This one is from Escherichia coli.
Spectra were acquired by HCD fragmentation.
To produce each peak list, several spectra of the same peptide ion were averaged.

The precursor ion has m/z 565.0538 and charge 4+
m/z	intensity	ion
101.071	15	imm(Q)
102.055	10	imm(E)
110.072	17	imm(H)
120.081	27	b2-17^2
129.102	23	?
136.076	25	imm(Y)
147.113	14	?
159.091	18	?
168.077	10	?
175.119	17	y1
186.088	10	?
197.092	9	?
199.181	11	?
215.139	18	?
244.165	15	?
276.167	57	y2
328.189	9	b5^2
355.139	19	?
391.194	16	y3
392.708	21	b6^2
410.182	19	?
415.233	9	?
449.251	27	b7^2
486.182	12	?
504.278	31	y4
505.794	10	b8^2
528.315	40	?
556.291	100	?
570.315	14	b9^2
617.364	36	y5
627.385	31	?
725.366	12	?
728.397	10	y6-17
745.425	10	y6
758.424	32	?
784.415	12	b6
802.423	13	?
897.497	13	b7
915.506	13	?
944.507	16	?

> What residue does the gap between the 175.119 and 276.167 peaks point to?
They sit 101.048 apart, and that matches threonine (T) (residue mass 101.048).

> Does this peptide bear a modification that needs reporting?
No, none.

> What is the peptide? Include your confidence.
VRHYVELLEGTNTQLLDTR
Match probability: 99%
Close rivals: none

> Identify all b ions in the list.
b5, b6, b7, b8 and b9.